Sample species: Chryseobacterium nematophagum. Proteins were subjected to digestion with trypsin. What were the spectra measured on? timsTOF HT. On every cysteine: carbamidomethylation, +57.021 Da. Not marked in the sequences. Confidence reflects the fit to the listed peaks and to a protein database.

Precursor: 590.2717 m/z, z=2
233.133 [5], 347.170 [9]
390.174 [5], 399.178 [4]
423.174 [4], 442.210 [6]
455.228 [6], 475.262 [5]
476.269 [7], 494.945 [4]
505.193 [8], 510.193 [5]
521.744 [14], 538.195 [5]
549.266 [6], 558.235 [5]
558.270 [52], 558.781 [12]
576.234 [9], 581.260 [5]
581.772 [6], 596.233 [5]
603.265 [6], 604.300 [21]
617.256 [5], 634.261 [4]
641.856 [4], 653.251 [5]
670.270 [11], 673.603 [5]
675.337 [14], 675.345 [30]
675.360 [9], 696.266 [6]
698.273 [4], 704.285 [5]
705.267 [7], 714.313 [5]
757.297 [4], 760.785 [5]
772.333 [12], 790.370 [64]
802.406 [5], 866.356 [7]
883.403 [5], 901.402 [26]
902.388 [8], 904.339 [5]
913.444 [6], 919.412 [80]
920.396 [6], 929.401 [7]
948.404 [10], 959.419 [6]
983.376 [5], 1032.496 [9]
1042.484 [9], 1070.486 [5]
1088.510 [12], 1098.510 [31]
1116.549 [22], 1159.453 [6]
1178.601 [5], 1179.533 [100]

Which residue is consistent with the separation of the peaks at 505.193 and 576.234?
Delta = 71.041; match: alanine (A) (residue mass 71.037).

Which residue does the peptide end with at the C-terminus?
That is arginine (R).

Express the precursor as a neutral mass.
It is 1178.529 Da, since (m/z − 1.00728) × 2 gives that value.

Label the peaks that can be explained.
a2 233.133, y3 347.170, b3 390.174, y4 475.262, b4 505.193, precursor-CH4SO++ 558.270, b5 576.234, precursor-H2O++ 581.260, y5 604.300, y6 675.345, b6 705.267, y7 790.370, y8-H2O 901.402, y8-NH3 902.388, y8 919.412, b8 948.404, y9 1032.496, precursor 1179.533

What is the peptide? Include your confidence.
{"M[Oxidation]IEDAEKDGR": 0.99}

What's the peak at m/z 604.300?
The peak at m/z 604.300 is y5: the last 5 residues (EKDGR), charge 1+.

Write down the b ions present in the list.
b3, b4, b5, b6 and b8.

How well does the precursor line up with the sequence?
m/z calculated: 590.2692. Resulting error: +4.3 ppm.